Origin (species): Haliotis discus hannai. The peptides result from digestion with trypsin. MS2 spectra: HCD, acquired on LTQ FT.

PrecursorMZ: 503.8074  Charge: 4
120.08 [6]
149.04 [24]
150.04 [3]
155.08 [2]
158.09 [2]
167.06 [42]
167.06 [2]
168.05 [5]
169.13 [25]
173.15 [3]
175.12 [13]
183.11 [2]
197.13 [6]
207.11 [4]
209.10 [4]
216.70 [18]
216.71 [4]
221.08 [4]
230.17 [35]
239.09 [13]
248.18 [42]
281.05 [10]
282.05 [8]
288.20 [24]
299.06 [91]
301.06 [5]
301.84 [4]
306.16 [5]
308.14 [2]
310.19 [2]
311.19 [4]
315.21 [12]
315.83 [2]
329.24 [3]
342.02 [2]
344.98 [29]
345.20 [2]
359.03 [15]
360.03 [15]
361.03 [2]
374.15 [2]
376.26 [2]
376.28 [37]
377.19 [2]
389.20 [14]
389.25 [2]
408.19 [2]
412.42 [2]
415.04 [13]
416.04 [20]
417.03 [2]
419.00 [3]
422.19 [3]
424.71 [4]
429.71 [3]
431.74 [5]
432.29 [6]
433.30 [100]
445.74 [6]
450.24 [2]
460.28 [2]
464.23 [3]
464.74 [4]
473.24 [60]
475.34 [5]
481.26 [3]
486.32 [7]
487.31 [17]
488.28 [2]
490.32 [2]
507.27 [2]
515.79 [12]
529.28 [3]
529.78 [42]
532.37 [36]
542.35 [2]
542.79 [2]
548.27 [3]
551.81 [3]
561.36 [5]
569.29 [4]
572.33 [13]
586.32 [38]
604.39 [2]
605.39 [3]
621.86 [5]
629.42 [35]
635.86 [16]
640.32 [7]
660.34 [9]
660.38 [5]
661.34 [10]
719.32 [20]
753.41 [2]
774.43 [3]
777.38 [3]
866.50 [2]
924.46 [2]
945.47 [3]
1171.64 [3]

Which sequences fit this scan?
{"(tmt)-PAHASHDILVIPVGK(tmt)": "secure"}

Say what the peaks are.
- 230.17: whole tag
- 315.21: y4^2+
- 315.83: b7^3+
- 376.28: y1
- 433.30: y2
- 464.23: b7-H2O^2+
- 464.74: b7-H2O^2+ M+1
- 473.24: b7^2+
- 529.78: b8^2+
- 532.37: y3
- 586.32: b9^2+
- 629.42: y4
- 635.86: b10^2+
- 945.47: b7
- 1171.64: b9

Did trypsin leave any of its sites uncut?
No, none.